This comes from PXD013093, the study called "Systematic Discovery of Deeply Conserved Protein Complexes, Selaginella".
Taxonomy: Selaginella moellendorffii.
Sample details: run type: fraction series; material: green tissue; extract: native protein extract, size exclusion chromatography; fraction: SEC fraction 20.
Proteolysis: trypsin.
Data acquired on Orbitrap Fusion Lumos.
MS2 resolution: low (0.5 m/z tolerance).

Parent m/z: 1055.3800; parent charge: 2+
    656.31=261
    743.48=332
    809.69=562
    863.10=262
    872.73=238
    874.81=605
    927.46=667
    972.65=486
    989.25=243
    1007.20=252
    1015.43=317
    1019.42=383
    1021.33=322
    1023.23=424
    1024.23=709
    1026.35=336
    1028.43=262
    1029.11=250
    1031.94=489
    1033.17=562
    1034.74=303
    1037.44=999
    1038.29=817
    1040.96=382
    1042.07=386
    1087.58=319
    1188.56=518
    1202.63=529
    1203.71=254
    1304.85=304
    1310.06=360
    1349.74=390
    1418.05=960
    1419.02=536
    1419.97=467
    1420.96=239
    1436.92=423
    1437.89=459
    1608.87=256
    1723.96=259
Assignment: EQEDGDSFDDYDDSESEK
How sure: probable
Mods: none; Monoisotopic mass: 2108.7454 Da; Precursor mass error: +0.0 ppm; Bond coverage: 8 of 17; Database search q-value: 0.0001
Explained peaks:
656.31,b6-H2O+
743.48,b7-H2O+
809.69,y7+
972.65,y8+
1087.58,y9+
1202.63,y10+
1203.71,y10+ M+1
1349.74,y11+
1436.92,y12+
1437.89,y12+ M+1
1608.87,y14+
1723.96,y15+